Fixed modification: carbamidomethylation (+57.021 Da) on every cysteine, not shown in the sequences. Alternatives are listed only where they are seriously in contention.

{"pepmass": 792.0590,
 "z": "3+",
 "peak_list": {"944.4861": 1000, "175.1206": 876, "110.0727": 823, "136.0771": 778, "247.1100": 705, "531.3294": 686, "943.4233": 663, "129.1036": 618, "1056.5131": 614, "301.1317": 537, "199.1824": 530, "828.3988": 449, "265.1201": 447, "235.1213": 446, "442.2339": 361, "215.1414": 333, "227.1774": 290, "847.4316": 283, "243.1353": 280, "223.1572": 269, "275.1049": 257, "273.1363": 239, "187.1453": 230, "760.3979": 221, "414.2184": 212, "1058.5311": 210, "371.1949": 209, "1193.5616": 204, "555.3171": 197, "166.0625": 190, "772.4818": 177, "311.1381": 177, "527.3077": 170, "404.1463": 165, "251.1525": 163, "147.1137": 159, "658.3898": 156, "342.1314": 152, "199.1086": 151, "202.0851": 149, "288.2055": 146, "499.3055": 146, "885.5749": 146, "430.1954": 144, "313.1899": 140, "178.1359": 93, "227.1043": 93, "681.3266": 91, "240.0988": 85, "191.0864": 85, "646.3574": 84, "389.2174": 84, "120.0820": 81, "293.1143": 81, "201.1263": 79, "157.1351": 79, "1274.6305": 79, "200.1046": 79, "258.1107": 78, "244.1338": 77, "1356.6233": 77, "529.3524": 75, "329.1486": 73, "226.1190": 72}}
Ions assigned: y1 at 175.1206; a2 at 215.1414; int. GSV-H2O at 226.1190; b2 at 243.1353; int. GSV at 244.1338; y2 at 288.2055; int. EQA-H2O at 311.1381; int. QAI at 313.1899; int. EQA at 329.1486; b3 at 371.1949; b4 at 442.2339; y5 at 531.3294; b5 at 555.3171; y6 at 646.3574; y7 at 760.3979; y8 at 847.4316; y9 at 944.4861; y10 at 1058.5311
Possible peptides:
1. IEQAILN[+0.9840]SDLSMNPSNDGSVIR 65%
2. IEQAILNSDLSMNPSNDGSVIR with an M+1 precursor 30%
The extra dalton could be deamidation or an isotope peak.
Neutral mass: 2373.155 Da

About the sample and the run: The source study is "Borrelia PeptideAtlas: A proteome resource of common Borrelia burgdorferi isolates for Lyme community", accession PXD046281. Source species: Borreliella burgdorferi. Sample conditions: strain: B31; time: stationary phase; method: Q Exactive.